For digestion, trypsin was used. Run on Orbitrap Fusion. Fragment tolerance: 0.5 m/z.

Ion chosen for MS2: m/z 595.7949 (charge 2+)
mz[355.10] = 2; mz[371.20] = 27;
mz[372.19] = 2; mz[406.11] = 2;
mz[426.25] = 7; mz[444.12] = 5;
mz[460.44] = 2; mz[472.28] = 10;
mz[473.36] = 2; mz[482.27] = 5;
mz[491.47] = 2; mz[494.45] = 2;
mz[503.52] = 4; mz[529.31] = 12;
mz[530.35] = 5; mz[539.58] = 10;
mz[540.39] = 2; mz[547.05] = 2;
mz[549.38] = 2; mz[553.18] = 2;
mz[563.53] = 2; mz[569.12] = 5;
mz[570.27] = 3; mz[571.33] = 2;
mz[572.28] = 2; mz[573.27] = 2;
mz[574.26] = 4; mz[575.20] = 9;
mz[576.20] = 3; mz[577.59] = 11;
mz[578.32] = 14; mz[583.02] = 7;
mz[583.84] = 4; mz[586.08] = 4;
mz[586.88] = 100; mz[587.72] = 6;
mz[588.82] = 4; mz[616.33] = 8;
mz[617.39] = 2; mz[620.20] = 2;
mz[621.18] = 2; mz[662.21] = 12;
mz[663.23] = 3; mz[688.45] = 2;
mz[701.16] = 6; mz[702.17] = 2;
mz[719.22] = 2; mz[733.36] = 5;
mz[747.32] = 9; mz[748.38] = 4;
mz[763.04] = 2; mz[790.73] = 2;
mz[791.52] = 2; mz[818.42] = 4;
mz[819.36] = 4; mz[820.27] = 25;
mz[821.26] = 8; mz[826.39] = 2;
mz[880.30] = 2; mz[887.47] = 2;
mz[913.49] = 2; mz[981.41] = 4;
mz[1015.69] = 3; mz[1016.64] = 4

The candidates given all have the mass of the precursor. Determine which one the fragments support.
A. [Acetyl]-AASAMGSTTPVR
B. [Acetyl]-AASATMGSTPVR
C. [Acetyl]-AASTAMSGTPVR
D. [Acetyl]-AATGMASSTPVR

It's C: [Acetyl]-AASTAMSGTPVR. The b and y ions that match come to 9 for A, 12 for B, 15 for C and 7 for D.

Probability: 0.99
Assignments: [(355.10, "b4-H2O"), (371.20, "y3"), (372.19, "y3 isotope"), (426.25, "b5-H2O"), (444.12, "b5"), (472.28, "y4"), (473.36, "y4 isotope"), (529.31, "y5"), (530.35, "y5 isotope"), (539.58, "y11++"), (575.20, "b6"), (576.20, "b6 isotope"), (586.88, "precursor-H2O++"), (616.33, "y6"), (617.39, "y6 isotope"), (662.21, "b7"), (663.23, "b7 isotope"), (701.16, "b8-H2O"), (702.17, "b8-H2O isotope"), (719.22, "b8"), (747.32, "y7"), (748.38, "y7 isotope"), (818.42, "y8"), (820.27, "b9"), (821.26, "b9 isotope")]